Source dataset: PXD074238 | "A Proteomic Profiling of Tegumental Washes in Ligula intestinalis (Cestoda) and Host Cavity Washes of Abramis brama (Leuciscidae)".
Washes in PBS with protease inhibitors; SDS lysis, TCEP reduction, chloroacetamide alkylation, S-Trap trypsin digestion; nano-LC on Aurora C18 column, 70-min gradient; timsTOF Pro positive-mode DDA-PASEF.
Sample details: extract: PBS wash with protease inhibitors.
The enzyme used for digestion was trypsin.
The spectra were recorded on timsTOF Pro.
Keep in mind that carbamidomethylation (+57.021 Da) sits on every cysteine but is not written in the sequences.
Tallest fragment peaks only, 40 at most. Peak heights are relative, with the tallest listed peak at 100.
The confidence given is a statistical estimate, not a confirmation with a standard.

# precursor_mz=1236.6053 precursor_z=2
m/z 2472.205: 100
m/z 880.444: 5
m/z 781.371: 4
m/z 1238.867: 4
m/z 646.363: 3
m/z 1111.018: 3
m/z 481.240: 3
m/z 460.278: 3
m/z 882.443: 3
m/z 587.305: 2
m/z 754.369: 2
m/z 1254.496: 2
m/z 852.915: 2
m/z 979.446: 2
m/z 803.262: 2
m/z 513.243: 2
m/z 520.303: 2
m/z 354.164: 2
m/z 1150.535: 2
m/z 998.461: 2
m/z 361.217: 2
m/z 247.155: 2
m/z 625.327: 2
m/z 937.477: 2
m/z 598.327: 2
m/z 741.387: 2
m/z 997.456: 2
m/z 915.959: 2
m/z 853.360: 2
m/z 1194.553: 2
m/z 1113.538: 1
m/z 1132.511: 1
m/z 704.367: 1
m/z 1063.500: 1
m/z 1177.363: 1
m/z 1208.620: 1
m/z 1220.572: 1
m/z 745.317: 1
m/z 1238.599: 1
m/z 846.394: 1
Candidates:
#1 FVAYYHVGSSEVVSDSVWVDVK (very likely)
Elemental formula: C115H166N26O35
Mass error: -2.0 ppm
Backbone bonds with an ion: 6 of 21
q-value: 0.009
Precursor neutral mass: 2471.196 Da
Matched peaks:
y_4	460.278
b_4	481.240
y_5	646.363
b_14-H2O^2	754.369
b_6	781.371
b_7	880.444
y_20^2	1113.538
parent	2472.205